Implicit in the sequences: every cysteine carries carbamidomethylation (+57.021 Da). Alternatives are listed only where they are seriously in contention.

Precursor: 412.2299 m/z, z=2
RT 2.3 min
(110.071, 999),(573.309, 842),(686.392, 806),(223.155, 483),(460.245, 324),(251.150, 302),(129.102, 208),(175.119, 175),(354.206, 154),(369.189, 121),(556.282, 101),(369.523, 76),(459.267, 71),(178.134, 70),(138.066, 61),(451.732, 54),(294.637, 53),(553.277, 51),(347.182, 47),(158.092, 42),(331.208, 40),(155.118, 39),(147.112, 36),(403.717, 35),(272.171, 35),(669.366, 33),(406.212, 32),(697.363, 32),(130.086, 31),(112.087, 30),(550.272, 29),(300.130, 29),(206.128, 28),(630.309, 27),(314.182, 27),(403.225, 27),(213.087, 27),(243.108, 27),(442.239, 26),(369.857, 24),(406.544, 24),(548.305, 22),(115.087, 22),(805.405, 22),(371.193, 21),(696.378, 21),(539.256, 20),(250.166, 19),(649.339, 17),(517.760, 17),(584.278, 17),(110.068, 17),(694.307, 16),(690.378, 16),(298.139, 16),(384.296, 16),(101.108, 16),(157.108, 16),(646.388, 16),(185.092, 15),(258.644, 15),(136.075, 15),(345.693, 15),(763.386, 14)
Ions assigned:
175.12 → y1 +R
331.21 → y3 +GV
459.27 → y4 +Q
573.31 → y5 +N
686.39 → y6 +L
251.15 → b2 +HL
550.27 → b5 +NQG
649.34 → b6 +V
157.11 → y1-18
158.09 → y1-17
314.18 → y3-17
442.24 → y4-17
556.28 → y5-17
669.37 → y6-17
347.18 → b3-18
223.16 → a2
403.23 → precursor-18^2
403.72 → precursor-17^2
243.11 → NQ internal
300.13 → NQG internal
110.07 → immonium H
112.09 → immonium R-17
Suggested sequence: HLNQGVR (99%)
Formula: C34H58N14O10; Monoisotopic mass: 822.4460 Da; Precursor mass error: -1.0 ppm; Share of listed intensity explained: 69%; Bond coverage: 6 of 6; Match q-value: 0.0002; Protein: Ephrin type-A receptor 4 (EPHA4, P54764)

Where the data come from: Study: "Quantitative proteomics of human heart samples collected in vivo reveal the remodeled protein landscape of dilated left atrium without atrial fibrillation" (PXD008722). The sample was taken from Homo sapiens. Conditions of this sample: material: right atrium biopsy; clinical group: mitral valve regurgitation; fraction: 3. The peptides come from proteins digested with trypsin. The measurements used Q Exactive as the mass spectrometer and HCD for fragmentation.